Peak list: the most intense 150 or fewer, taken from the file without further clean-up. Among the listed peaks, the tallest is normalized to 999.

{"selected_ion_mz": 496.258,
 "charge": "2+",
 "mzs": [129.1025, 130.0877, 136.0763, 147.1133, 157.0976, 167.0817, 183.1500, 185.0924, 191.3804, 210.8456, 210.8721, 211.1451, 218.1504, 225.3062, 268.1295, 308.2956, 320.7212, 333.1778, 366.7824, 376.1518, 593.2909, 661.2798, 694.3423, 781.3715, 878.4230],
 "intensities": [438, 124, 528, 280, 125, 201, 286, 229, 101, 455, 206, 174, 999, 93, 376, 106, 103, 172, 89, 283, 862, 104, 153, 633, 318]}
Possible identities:
1. IPSTPYDAK - near certain, 99%
Explained intensity: 79% | Backbone bonds with an ion: 7 of 8 | Taxon: Bacillus subtilis | Neutral mass: 990.501 Da
Peak assignments: 218.1504 -> y2, 593.2909 -> y5, 781.3715 -> y7, 136.0763 -> Y immonium, 129.1025 -> y1-H2O, 878.4230 -> y8, 183.1500 -> a2, 376.1518 -> int PYD, 147.1133 -> y1, 185.0924 -> int PS, 167.0817 -> int PS-H2O, 211.1451 -> b2, 333.1778 -> y3, 694.3423 -> y6, 157.0976 -> int PS-CO, 130.0877 -> y1-NH3, 661.2798 -> int PSTPYD

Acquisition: Origin (species): Bacillus subtilis subsp. subtilis str. 168. Recorded for this sample: strain: 168. Peptides were generated by digestion with trypsin. These spectra were measured on Q Exactive.